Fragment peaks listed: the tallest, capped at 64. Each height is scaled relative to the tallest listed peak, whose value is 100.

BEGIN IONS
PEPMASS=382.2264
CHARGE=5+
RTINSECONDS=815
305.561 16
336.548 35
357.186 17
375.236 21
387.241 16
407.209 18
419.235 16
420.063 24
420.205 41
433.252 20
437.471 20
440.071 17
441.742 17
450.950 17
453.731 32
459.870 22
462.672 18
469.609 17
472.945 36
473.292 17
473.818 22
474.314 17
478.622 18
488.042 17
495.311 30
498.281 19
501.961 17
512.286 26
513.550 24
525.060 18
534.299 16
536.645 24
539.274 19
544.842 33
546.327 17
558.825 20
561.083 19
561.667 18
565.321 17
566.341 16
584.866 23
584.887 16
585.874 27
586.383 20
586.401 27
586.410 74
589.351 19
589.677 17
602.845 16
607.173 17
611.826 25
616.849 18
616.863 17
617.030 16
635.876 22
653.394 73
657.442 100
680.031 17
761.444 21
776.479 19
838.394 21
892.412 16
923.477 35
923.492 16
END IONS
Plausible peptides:
1. LSVSSQHRGQGIAKALVR | 0.90
Theoretical neutral mass: 1906.0861 Da
Error: +5.0 ppm
Intensity explained: 18%
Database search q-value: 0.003
Order not fixed by the main ion series: L1-V3, R8-I12, K14-R18
What each peak is:
mz,ion
478.622,y13+++
536.645,y15+++
584.866,y11++
586.401,y5+
653.394,y12++
657.442,y6+

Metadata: The biological material was derived from Mus musculus. Sample details: material: liver; extract: endogenous peptide extract. No protease step here; the peptides were measured undigested. Data were collected on timsTOF HT.